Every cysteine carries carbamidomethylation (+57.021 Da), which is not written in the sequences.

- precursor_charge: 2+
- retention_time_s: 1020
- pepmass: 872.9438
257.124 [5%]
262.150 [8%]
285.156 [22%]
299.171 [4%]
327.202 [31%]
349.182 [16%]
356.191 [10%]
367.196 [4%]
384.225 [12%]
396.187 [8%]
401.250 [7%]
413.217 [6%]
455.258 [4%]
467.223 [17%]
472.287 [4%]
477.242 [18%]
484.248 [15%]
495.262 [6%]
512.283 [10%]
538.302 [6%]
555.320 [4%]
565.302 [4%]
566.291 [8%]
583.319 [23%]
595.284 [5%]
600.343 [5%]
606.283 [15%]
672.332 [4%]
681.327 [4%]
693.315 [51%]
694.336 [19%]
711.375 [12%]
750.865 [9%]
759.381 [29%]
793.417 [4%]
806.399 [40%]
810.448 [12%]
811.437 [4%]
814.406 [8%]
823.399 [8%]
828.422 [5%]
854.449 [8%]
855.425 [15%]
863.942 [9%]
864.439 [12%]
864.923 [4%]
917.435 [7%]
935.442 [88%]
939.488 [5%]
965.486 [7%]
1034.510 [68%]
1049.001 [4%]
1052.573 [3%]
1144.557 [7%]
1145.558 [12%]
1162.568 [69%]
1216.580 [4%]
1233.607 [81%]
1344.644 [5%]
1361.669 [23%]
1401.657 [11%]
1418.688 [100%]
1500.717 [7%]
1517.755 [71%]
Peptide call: VQVGQAQVELSEQSSR (0.99)
Modified residues: none; Elemental formula: C71H121N23O28; Monoisotopic mass: 1743.8751 Da; Precursor error: -1.2 ppm; Explained intensity: 84%; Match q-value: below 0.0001; Taxon: Myxococcus xanthus; Precursor neutral mass: 1743.873 Da; Order not shown by the fragments: V1-Q2, S15-R16
Fragment annotation:
257.124 internal GQA
262.150 y2
285.156 internal QVG
299.171 internal AQV
327.202 b3
349.182 y3
356.191 internal VGQA
367.196 b4-NH3
384.225 b4
413.217 internal QVGQ
477.242 y4
512.283 b5
566.291 b6-NH3
583.319 b6
606.283 y5
672.332 y12-H2O++
693.315 y6
711.375 b7
750.865 y14-NH3++
759.381 y14++
793.417 b8-NH3
806.399 y7
810.448 b8
814.406 y15-H2O++
863.942 prec-H2O++
864.439 prec-H2O++ 13C
917.435 y8-H2O
935.442 y8
939.488 b9
1034.510 y9
1052.573 b10
1144.557 y10-H2O
1162.568 y10
1216.580 y11-NH3
1233.607 y11
1344.644 y12-NH3
1361.669 y12
1401.657 y13-NH3
1418.688 y13
1500.717 y14-NH3
1517.755 y14

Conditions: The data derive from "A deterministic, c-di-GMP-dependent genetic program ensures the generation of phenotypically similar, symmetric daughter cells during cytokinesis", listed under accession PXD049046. The origin of the sample is Myxococcus xanthus. Conditions of this sample: material: cells; treatment: biotin 100 µM and cephalexin 35 µg/ml; time: 4 h; medium: 1% CTT liquid medium; extract: streptavidin enrichment of biotinylated proteins, on-bead tryptic digest. Proteolysis was carried out with trypsin. Instrument: Orbitrap Exploris 480; fragmentation: HCD.